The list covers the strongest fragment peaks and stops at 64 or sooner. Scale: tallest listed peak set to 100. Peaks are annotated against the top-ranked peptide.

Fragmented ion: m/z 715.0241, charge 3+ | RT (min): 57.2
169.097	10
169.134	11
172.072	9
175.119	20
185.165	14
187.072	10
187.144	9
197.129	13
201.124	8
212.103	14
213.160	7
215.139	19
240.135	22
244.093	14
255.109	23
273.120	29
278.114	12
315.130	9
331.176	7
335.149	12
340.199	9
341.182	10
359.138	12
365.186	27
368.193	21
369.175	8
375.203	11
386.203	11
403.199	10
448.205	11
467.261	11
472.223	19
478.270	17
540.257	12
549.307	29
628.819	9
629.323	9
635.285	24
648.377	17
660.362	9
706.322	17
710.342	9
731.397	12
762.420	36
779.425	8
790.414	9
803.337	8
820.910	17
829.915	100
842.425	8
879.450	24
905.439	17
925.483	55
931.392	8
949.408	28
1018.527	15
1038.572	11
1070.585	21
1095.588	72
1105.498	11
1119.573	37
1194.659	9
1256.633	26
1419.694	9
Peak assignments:
b3: 212.103
int(ADQ): 315.130
b4: 359.138
y3: 365.186
int(ALSM): 403.199
b5: 472.223
y4: 478.270
y5: 549.307
b6: 635.285
y6: 648.377
b7: 706.322
y7: 762.420
b8-H2O: 803.337
y8: 925.483
b9-H2O: 931.392
b9: 949.408
y9: 1038.572
y10: 1095.588
b11: 1105.498
y11: 1194.659
Possible peptides: {"GGPM[Oxidation]LYADQVGLYNVALSMK": "99%"}
Mass error: +0.7 ppm
Matched intensity: 38%
Bonds covered: 14 of 19
Taxon: Cupriavidus necator
Measured neutral mass: 2142.050 Da
Stretches of unproven order: G1-P3, D8-Q9, S18-K20

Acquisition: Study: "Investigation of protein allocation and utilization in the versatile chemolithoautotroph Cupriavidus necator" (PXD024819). Sample species: Cupriavidus necator H16. Sample conditions: strain: H16 (DSM 428); genome: GCA_000009285.2; material: whole cells; setting: chemostat steady state; medium: minimal medium, ammonium limitation (fructose carbon source); dilution rate: 0.25 per hour. Digestion: trypsin. Acquired on Q Exactive HF with HCD.